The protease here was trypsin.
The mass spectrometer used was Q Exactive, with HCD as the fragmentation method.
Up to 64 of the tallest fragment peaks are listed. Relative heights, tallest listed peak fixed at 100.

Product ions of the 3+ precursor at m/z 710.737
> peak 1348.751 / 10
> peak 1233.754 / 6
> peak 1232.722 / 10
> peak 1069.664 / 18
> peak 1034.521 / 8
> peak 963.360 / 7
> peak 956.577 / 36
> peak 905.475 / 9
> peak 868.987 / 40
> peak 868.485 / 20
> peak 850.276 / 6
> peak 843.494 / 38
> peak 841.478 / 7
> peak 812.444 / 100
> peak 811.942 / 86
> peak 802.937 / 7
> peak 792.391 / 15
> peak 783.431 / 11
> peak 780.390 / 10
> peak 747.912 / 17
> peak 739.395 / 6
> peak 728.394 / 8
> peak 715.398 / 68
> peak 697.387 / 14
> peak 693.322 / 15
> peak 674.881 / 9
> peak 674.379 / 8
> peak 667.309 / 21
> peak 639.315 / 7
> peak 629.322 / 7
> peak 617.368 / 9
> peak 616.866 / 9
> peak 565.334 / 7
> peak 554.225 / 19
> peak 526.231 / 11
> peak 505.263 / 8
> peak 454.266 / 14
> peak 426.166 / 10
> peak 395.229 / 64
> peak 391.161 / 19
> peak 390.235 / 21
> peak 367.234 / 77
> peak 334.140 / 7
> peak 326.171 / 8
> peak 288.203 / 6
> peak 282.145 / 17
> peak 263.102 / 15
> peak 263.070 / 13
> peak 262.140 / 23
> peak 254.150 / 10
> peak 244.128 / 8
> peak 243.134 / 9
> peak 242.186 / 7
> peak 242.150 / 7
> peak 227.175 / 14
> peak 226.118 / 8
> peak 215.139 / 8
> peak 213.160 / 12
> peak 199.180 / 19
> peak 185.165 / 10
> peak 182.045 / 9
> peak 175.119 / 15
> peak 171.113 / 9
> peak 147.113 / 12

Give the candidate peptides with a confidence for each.
  (pyro)-QGLLLGAFDYILKPLDKDK (prob. 99%)

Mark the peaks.
147.113 (y1); 171.113 (GL internal); 199.180 (LL-CO internal); 227.175 (LL internal); 242.150 (LGA internal); 242.186 (LK internal); 244.128 (y2-H2O); 254.150 (a3); 262.140 (y2); 263.102 (FD internal); 282.145 (b3); 326.171 (PLD internal); 334.140 (AFD internal); 367.234 (a4); 390.235 (y3); 391.161 (GAFD internal); 395.229 (b4); 426.166 (FDY internal); 454.266 (KPLD internal); 505.263 (y4); 565.334 (b6); 616.866 (y10++); 617.368 (y10++ iso1); 674.379 (y11++); 674.881 (y11++ iso1); 697.387 (y6-H2O); 715.398 (y6); 739.395 (y12-NH3++); 747.912 (y12++); 802.937 (y14-H2O++); 811.942 (y14++); 812.444 (y14++ iso1); 843.494 (y7); 868.485 (y15++); 868.987 (y15++ iso1); 956.577 (y8); 1069.664 (y9); 1232.722 (y10)

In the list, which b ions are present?
b3, b4 and b6.

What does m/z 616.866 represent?
The peak at m/z 616.866 belongs to y10++, i.e. the last 10 residues (YILKPLDKDK), charge 2+.

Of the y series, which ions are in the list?
y1, y2, y3, y4, y6, y7, y8, y9, y10, y11, y12, y14 and y15.